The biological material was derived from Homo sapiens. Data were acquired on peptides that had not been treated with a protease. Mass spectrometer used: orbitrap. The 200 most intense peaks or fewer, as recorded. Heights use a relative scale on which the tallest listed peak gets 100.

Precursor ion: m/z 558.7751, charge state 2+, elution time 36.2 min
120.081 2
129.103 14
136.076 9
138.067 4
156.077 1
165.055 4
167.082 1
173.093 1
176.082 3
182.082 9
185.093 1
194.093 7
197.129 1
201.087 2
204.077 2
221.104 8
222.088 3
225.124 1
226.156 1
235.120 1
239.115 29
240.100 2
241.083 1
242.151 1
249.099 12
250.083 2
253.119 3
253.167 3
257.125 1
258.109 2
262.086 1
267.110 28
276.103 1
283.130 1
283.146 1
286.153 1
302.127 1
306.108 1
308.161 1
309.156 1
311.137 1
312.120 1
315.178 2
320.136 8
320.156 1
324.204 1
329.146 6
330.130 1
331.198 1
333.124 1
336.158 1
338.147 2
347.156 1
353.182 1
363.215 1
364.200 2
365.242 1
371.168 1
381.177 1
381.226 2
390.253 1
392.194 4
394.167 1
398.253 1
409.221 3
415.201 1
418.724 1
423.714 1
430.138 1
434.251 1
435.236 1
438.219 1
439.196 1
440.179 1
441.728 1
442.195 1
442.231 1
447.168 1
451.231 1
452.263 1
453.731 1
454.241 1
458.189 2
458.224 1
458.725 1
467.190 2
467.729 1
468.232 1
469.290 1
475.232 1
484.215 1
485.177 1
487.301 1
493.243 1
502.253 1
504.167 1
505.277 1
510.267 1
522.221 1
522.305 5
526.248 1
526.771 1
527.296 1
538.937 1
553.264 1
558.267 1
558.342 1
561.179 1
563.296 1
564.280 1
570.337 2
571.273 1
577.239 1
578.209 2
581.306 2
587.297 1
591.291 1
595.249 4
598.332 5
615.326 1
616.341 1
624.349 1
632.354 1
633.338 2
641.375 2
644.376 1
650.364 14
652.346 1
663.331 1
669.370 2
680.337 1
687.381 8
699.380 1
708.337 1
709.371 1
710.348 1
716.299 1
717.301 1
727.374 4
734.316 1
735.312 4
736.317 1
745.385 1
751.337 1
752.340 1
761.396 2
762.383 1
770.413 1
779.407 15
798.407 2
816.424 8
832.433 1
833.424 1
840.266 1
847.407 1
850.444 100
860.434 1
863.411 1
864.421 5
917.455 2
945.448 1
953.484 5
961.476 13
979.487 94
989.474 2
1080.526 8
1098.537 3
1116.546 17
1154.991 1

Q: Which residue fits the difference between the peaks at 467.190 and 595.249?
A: The gap amounts to 128.059; the matching residue is glutamine (Q) at residue mass 128.059.

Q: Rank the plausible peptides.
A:
#1 HEAEQLRAY, almost certain, 99%

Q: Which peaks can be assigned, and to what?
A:
ion	m/z
Imm-Y	136.076
int EA-CO	173.093
y(1)	182.082
int EA	201.087
a(2)	239.115
int EQ-H2O	240.100
int QL	242.151
b(2)-H2O	249.099
y(2)	253.119
int EQ	258.109
b(2)	267.110
int AEQ-H2O	311.137
int EAE-H2O	312.120
b(3)-H2O	320.136
int AEQ	329.146
int EAE	330.130
b(3)	338.147
y(3)-NH3	392.194
int QLR	398.253
y(3)	409.221
b(7)-H2O^2+	423.714
a(4)	439.196
int AEQL	442.231
int EAEQ	458.189
b(4)	467.190
int QLRA	469.290
y(4)-NH3	505.277
y(4)	522.305
int EQLR	527.296
b(5)-H2O	577.239
b(5)	595.249
y(5)-NH3	633.338
y(5)	650.364
a(6)	680.337
b(6)	708.337
y(6)-H2O	761.396
y(6)-NH3	762.383
y(6)	779.407
y(7)-H2O	832.433
y(7)-NH3	833.424
b(7)-NH3	847.407
y(7)	850.444
b(8)-H2O	917.455
y(8)-H2O	961.476
y(8)	979.487
parent	1116.546

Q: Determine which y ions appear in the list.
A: y1, y2, y3, y4, y5, y6, y7 and y8.

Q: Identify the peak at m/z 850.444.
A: m/z 850.444 = y(7); the last 7 residues (AEQLRAY), charge 1+.